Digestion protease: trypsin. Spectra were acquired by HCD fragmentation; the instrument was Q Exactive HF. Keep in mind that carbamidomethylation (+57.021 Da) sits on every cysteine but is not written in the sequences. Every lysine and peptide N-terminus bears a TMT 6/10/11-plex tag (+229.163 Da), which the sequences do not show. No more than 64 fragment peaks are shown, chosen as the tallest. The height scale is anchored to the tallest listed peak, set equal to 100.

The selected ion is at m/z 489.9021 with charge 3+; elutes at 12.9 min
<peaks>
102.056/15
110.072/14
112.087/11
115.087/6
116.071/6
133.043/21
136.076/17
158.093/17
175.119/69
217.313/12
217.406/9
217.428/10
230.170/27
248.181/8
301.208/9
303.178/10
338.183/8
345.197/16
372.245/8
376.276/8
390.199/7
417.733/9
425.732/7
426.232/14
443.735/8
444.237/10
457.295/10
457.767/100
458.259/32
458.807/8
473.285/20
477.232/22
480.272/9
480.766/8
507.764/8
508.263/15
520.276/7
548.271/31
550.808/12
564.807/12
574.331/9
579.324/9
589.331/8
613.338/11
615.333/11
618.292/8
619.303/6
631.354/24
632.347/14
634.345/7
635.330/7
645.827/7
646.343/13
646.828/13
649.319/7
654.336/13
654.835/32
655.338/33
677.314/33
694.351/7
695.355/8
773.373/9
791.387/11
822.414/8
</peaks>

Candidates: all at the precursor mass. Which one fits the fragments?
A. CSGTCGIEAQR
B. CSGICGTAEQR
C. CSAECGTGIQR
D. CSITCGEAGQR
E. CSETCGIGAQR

C fits best. The b and y ions that match come to 4 for A, 4 for B, 10 for C, 4 for D and 4 for E.

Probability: 99%
Peaks accounted for: 175.12 = y1; 677.31 = b4; 548.27 = b3; 230.17 = cleaved tag; 631.35 = y6; 477.23 = b2; 133.04 = Imm-C(cam); 473.29 = y4; 158.09 = y1-NH3; 102.06 = Imm-E; 112.09 = Imm-R-NH3; 791.39 = y7; 613.34 = y6-H2O; 303.18 = y2; 773.37 = y7-H2O; 574.33 = y5; 520.28 = a3; 390.20 = b1; 649.32 = a4